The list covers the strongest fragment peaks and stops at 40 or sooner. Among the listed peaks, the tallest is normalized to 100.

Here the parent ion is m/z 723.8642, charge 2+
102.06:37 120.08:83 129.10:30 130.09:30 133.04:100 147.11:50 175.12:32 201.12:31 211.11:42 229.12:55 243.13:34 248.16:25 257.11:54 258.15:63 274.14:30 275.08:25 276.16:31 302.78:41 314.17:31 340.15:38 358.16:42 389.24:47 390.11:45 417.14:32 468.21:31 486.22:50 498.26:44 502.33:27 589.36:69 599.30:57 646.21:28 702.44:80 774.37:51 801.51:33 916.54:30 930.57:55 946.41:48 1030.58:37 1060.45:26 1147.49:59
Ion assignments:
147.11 → y1+ +K
276.16 → y2+ +E
389.24 → y3+ +L
502.33 → y4+ +L
589.36 → y5+ +S
702.44 → y6+ +L
801.51 → y7+ +V
916.54 → y8+ +D
1030.58 → y9+ +N
257.11 → b2+ +[+27.9949]-DI
417.14 → b3+ +C[+57.0215]
646.21 → b5+ +ND
129.10 → y1-H2O+
130.09 → y1-NH3+
258.15 → y2-H2O+
229.12 → a2+
390.11 → int C[+57.0215]ND
102.06 → immonium E
133.04 → immonium C(cam)
Matches:
- [+27.9949]-DIC[+57.0215]NDVLSLLEK	highly likely, 85%
Monoisotopic mass: 1445.7072 Da
Matched intensity: 50%
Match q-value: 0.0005
Observed mass: 1445.714 Da

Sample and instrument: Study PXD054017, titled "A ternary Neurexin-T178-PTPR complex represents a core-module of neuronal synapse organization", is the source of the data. Organisms in this study: Mus musculus and Rattus norvegicus. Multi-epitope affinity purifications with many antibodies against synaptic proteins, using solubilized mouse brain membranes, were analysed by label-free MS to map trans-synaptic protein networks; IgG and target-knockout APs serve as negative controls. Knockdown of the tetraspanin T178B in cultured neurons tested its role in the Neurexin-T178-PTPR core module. Protease for the digest: trypsin. For these spectra the fragmentation method was HCD.